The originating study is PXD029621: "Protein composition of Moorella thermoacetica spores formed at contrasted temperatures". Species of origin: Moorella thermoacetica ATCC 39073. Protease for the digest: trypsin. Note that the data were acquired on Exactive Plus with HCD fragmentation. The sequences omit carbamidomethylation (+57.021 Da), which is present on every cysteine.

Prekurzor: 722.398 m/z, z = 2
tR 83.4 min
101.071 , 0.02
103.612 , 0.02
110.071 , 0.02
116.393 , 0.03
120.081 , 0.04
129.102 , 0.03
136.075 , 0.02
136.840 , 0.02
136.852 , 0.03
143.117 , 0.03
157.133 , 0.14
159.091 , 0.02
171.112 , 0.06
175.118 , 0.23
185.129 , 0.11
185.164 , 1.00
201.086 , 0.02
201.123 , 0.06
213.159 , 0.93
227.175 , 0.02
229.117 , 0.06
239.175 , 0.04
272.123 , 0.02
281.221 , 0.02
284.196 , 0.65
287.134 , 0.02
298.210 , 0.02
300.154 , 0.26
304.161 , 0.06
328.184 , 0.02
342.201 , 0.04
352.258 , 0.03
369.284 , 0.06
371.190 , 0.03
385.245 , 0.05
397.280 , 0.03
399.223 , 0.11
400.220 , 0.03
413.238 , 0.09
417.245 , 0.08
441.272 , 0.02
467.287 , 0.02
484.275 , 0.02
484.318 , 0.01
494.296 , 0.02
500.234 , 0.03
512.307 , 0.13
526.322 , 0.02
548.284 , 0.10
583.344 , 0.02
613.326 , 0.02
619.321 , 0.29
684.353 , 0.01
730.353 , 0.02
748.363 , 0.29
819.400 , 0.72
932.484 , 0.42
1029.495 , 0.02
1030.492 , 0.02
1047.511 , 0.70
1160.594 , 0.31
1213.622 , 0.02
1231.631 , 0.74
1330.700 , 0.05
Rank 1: IVALDIAEAMLER
Chance of being right: 99%
Modified residues: none; Monoisotopic mass: 1442.7803 Da; Intensity explained: 93%; Residues the ladder does not order: none
Fragment annotation: 185.164: a2, 213.159: b2, 1231.631: y11, 819.400: y7, 1047.511: y9, 284.196: b3, 932.484: y8, 1160.594: y10, 748.363: y6, 619.321: y5, 300.154: internal-ALD, 175.118: y1, 157.133: internal-AL-CO, 512.307: b5, 185.129: internal-AL, 399.223: internal-VALD, 548.284: y4, 413.238: internal-ALDI, 417.245: y3, 229.117: internal-LD, 201.123: internal-LD-CO, 171.112: internal-VA, 304.161: y2, 369.284: a4, 1330.700: y12, 342.201: internal-LDI, 397.280: b4, 400.220: y3-NH3, 143.117: internal-VA-CO, 1030.492: y9-NH3, 272.123: internal-AEA, 730.353: y6-H2O, 494.296: b5-H2O, 287.134: y2-NH3, 201.086: internal-AE, 1029.495: y9-H2O, 1213.622: y11-H2O